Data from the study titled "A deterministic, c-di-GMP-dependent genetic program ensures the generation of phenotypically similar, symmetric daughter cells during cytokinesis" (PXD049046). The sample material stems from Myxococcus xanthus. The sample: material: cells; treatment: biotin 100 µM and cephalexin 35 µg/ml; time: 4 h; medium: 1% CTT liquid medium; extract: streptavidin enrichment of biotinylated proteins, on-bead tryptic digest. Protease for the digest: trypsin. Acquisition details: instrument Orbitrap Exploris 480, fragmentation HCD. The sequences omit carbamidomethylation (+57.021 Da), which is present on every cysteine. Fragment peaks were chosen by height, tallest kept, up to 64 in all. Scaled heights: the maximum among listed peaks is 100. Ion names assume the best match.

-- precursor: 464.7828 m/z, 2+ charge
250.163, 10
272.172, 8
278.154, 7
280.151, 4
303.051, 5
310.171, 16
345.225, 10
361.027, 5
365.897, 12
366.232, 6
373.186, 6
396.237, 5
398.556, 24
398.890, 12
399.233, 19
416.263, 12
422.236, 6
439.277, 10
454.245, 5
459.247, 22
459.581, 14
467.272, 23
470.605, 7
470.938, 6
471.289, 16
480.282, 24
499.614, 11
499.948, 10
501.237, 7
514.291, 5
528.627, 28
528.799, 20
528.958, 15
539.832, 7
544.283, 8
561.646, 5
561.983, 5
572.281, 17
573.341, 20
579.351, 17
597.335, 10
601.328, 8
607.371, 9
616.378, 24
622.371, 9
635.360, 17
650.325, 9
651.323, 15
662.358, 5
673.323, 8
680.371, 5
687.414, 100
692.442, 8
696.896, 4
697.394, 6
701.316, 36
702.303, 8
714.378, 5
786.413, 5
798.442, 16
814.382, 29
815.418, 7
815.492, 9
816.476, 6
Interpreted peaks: 345.225 [y3 +GLR], 416.263 [y4 +A], 616.378 [y6 +SL], 687.414 [y7 +A], 399.233 [y4-NH3], 798.442 [y8-NH3]
Peptide: LQASLAGLR - firm
Molecular formula: C40H73N13O12 | Precursor mass error: +0.9 ppm | Explained intensity: 22% | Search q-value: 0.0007 | Order not fixed by the main ion series: L1-Q2, S4-L5, G7-R9